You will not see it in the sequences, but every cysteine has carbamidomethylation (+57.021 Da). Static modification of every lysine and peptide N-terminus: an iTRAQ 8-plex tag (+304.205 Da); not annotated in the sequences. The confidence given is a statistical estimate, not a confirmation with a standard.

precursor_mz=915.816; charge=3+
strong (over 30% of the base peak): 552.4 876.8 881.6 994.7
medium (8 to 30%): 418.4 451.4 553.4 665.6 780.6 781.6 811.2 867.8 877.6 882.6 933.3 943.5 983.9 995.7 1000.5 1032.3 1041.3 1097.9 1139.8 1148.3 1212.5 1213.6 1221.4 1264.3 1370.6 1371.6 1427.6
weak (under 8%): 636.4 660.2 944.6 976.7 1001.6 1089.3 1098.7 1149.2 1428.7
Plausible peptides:
  IW(diox)CFGPDGTGPNILTDITK (probable, 90%)
Mods: dioxidation on W2
Elemental formula: C109[13C]14H193N29[15N]2O37S
Monoisotopic mass: 2744.4305 Da
Share of listed intensity explained: 89%
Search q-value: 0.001
Observed mass: 2744.426 Da
Residues the ladder does not order: C3-F4, P6-D7, G8-T9, P11-I13
Peak labels: y1 +K 451.4 | y2 +T 552.4 | y3 +I 665.6 | y4 +D 780.6 | y5 +T 881.6 | y6 +L 994.7 | y9++ +PNI 660.2 | b1 +I 418.4 | b2 +W(diox) 636.4 | b4 +CF 943.5 | b5 +G 1000.5 | b7 +PD 1212.5 | b9 +GT 1370.6 | b10 +G 1427.6 | b13++ +PNI 876.8 | b14++ +L 933.3 | b15++ +T 983.9 | b16++ +D 1041.3 | b17++ +I 1097.9 | b18++ +T 1148.3 | y6-H2O 976.7 | b12-H2O++ 811.2 | b13-H2O++ 867.8 | b16-H2O++ 1032.3 | y2 13C 553.4 | y4 13C 781.6 | y5 13C 882.6 | b4 13C 944.6 | y6 13C 995.7 | b5 13C 1001.6 | b7 13C 1213.6 | b9 13C 1371.6 | b10 13C 1428.7

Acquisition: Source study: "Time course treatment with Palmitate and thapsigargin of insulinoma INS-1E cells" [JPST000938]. The sample originates from Rattus rattus. Experimental condition: material: INS-1E insulinoma cells; strain: INS-1E. The peptides come from proteins digested with trypsin. The measurements used LTQ Orbitrap Velos as the mass spectrometer and CID for fragmentation. MS2 resolution: low (0.5 m/z tolerance).